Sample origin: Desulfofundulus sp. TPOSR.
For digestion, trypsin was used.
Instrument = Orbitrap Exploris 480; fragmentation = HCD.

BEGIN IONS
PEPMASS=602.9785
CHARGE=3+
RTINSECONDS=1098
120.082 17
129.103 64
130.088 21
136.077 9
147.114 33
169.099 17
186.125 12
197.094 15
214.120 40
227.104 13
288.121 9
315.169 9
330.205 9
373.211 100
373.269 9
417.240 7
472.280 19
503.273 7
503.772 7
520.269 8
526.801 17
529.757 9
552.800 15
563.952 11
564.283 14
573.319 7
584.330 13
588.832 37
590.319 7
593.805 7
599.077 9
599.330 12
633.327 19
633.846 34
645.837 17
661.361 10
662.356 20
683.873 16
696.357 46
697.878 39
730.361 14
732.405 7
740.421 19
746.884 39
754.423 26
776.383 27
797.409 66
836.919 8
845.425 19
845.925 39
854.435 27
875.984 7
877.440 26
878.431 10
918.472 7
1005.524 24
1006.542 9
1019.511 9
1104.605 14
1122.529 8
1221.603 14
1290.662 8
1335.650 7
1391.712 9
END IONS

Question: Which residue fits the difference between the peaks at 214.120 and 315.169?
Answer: That is a gap of 101.049, so it matches threonine (T) (residue mass 101.048).

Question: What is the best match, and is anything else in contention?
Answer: VNTTTGEVKFEEVPEK - 99%

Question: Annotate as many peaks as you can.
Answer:
120.082 Imm-F
129.103 y1-H2O
130.088 y1-NH3
147.114 y1
186.125 a2
197.094 b2-NH3
214.120 b2
227.104 internal PE
288.121 internal TGE
315.169 b3
373.211 y3
472.280 y4
503.273 y8 2+
503.772 y8 2+ M+1
552.800 y9 2+
645.837 y11 2+
696.357 y12 2+
730.361 y6
746.884 y13 2+
797.409 y14 2+
845.425 y15-H2O 2+
845.925 y15-NH3 2+
854.435 y15 2+
877.440 y7
1005.524 y8
1104.605 y9
1290.662 y11
1335.650 b12
1391.712 y12

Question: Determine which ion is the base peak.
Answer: The identity of the m/z 373.211 peak is y3: the last 3 residues (PEK), charge 1+.

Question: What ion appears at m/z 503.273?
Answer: m/z: 503.273 | Ion: y8 2+ | Description: the last 8 residues (KFEEVPEK), charge 2+

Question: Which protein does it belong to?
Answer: Aldehyde:ferredoxin oxidoreductase (SAMN02745219_01163, A0A1M6EA57, Desulfofundulus thermosubterraneus), residues 8 to 23.